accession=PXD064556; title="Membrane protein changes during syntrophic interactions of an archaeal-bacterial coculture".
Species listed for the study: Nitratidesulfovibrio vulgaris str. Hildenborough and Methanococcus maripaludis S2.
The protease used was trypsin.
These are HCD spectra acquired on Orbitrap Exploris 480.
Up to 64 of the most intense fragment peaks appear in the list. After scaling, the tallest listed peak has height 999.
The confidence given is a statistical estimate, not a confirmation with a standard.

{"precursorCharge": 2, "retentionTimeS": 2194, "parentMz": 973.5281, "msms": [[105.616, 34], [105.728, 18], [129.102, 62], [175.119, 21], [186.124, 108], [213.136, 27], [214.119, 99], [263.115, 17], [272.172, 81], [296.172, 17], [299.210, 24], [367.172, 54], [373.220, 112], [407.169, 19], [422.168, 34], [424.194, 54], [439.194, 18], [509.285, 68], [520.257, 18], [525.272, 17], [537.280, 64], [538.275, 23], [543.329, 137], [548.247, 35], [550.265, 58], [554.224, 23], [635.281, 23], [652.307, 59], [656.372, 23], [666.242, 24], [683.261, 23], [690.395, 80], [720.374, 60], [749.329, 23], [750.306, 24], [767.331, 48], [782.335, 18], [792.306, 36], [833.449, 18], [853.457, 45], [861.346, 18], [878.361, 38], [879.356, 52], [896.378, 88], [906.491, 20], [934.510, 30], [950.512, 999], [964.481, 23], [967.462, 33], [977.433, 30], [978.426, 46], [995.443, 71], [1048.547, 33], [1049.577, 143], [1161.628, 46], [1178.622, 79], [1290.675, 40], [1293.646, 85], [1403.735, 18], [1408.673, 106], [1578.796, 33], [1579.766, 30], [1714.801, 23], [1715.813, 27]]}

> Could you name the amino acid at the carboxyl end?
The residue is methionine (M).

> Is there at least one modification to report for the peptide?
Yes, it is modified: oxidation on M19.

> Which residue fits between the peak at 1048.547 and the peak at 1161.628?
Delta = 113.081; match: leucine or isoleucine (L/I) (residue mass 113.084).

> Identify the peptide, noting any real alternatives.
- GVGLSEIELNTLGIKQAGM[Oxidation], probability 90%

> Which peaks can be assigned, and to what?
129.102	a2
186.124	a3
214.119	b3
422.168	y4
525.272	b6-H2O
550.265	y5
656.372	b7
720.374	y7
833.449	y8
934.510	y9
1048.547	y10
1161.628	y11
1290.675	y12
1403.735	y13

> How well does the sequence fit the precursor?
With a calculated m/z of 973.5168, the error comes to +11.6 ppm.